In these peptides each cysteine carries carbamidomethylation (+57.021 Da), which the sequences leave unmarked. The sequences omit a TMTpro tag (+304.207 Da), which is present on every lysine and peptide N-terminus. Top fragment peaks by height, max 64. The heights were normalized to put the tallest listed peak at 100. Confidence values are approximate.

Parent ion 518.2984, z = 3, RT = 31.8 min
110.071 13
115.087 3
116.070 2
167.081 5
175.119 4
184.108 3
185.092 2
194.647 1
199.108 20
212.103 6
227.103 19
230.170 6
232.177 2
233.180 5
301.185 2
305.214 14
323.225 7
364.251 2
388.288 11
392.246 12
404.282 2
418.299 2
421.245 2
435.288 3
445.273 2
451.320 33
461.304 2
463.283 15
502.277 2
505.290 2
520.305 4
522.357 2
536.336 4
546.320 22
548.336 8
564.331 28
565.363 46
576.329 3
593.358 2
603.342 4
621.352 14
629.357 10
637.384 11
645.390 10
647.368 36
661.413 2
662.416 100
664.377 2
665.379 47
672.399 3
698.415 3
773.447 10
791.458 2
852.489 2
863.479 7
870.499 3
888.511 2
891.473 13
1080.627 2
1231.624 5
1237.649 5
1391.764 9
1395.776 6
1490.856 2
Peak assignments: 662.416 (y3+) | 665.379 (b4+) | 565.363 (y2+) | 647.368 (b4-H2O+) | 451.320 (y1+) | 564.331 (b3+) | 546.320 (b3-H2O+) | 199.108 (internal TP) | 227.103 (internal PE) | 463.283 (b2+) | 305.214 (whole tag) | 891.473 (b6+) | 392.246 (b1+) | 637.384 (a4+) | 645.390 (y3-NH3+) | 773.447 (y4-H2O+) | 548.336 (y2-NH3+) | 863.479 (a6+) | 212.103 (internal PN) | 536.336 (a3+) | 870.499 (y5-H2O+) | 435.288 (a2+) | 184.108 (internal PN-CO) | 888.511 (y5+) | 791.458 (y4+) | 445.273 (b2-H2O+) | 364.251 (a1+)
Best match: SATTPEPNK (99%)
Molecular formula: C55[13C]14H115N13[15N]4O22
Calculated monoisotopic mass: 1551.8754 Da
Precursor mass error: -1.3 ppm
Explained intensity: 76%
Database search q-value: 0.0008
Source protein: Gamma-aminobutyric acid receptor subunit alpha-2 (Gabra2, P23576)
Location: 390-398
Species: Rattus norvegicus

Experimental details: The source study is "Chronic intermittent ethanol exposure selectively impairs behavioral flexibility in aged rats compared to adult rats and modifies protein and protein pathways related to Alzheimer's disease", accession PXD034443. The sample analysed here came from Rattus norvegicus. Sample details: material: hippocampus; time: aged (70 weeks old at start); tmt mix: ethanol gavage and water gavage rats; fraction: 23. The proteins had been digested by trypsin. Acquired on Q Exactive HF.